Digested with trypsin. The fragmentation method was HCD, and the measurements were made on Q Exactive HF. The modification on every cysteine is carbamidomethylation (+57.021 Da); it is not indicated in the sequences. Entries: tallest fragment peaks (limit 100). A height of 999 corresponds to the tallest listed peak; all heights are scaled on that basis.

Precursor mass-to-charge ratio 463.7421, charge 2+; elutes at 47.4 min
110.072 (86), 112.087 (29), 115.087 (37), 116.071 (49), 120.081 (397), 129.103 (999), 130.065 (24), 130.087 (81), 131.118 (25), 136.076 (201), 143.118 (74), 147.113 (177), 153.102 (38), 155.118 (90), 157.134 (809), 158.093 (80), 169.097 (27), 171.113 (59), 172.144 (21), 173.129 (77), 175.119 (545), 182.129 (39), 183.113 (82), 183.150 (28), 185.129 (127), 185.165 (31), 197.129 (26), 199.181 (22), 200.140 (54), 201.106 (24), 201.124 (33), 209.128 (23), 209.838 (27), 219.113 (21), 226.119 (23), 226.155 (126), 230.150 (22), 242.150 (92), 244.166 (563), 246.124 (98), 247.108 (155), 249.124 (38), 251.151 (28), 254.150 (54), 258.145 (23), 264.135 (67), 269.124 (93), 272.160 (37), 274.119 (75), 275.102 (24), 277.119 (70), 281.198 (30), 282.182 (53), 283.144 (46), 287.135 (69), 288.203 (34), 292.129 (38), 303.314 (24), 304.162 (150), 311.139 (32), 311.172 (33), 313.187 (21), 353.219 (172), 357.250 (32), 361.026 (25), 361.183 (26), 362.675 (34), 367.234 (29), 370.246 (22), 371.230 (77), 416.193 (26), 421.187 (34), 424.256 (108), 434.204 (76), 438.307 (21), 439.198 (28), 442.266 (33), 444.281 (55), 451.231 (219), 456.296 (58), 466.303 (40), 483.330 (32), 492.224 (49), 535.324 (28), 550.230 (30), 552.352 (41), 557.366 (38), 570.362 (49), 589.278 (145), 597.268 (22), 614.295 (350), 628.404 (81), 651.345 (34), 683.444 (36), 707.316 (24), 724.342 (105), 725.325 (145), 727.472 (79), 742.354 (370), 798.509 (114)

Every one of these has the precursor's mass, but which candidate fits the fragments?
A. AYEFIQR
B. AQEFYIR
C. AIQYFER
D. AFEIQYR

Answer: C
In terms of matched b and y ions, the counts are 1 for A, 2 for B, 7 for C and 2 for D.

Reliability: 0.99
Labelled peaks:
imm(R-NH3) 112.087
imm(F) 120.081
imm(Y) 136.076
a2 157.134
y1-NH3 158.093
y1 175.119
b2 185.129
y2-NH3 287.135
y2 304.162
b3 313.187
y5-H2O²⁺ 362.675
y3-NH3 434.204
internal QYF 439.198
y3 451.231
y4-NH3 597.268
y4 614.295
y5-H2O 724.342
y5-NH3 725.325
y5 742.354
Probably co-isolated: KAVAISLPK (2+, m/z 463.81): y1 147.113, b2 200.140, y2 244.166, y3 357.250, b4 370.246, y4 444.281, b5 483.330, y5 557.366, b6 570.362, y6 628.404, b7 683.444, y7 727.472, y8 798.509